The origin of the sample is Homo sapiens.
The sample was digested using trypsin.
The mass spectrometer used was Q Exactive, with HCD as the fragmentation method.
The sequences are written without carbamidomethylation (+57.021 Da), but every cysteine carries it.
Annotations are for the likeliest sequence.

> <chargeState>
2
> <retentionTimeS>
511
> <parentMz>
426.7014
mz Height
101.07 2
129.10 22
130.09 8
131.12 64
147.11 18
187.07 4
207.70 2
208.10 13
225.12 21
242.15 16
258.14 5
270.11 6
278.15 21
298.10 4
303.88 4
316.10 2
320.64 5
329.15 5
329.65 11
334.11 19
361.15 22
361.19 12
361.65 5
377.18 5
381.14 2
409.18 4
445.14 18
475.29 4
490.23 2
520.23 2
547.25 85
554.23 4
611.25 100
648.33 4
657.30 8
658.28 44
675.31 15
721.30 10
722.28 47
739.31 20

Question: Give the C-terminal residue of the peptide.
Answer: Residue: lysine (K).

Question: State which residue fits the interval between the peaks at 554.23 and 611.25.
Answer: Difference 57.02, in line with glycine (G) (residue mass 57.02).

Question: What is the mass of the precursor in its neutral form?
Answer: That works out to 851.388 Da: (m/z − 1.00728) × 2.

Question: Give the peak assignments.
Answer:
y1+ +K 147.11
y2+ +M 278.15
y4+ +EM[Oxidation] 554.23
y5+ +G 611.25
y6+ +Q 739.31
b2+ +LQ 242.15
y1-H2O+ 129.10
y1-NH3+ 130.09
y3-CH4SO+ 361.19
y4-CH4SO+ 490.23
y5-CH4SO+ 547.25
y6-CH4SO+ 675.31
y6-H2O+ 721.30
y6-NH3+ 722.28
y6-H2O++ 361.15
y6-NH3++ 361.65
b2-NH3+ 225.12
int GE 187.07
int GEM[Oxidation]-H2O 316.10
int GEM[Oxidation] 334.11
imm. Q 101.07

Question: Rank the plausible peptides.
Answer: LQGEM[Oxidation]MK - probable